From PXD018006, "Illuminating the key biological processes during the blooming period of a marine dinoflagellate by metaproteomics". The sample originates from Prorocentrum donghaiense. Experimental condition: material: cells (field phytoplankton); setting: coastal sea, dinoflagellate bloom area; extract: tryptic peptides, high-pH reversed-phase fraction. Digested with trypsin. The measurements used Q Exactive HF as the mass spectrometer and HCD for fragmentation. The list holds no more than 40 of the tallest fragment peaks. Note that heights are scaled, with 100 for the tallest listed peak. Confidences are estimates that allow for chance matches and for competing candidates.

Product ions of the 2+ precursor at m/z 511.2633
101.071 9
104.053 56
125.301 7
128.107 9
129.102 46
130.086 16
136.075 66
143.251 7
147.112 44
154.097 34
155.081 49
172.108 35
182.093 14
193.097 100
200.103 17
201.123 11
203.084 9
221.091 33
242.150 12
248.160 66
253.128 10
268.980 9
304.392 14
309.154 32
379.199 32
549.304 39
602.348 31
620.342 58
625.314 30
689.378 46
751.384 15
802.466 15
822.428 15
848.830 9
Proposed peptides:
1) QAAMAGLMTK (secure)
PTMs: none | Molecular formula: C42H76N12O13S2 | Monoisotopic mass: 1020.5096 Da | Precursor mass error: +2.4 ppm | Bond coverage: 7 of 9 | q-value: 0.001
Peak labels: a1 = 101.071 | immonium M = 104.053 | y1-H2O = 129.102 | y1-NH3 = 130.086 | y1 = 147.112 | a2 = 172.108 | b2-H2O = 182.093 | b2 = 200.103 | AM internal = 203.084 | AGL internal = 242.150 | y2 = 248.160 | b3-H2O = 253.128 | y3 = 379.199 | y5 = 549.304 | y6 = 620.342 | b7-H2O = 625.314 | y7 = 751.384 | y8 = 822.428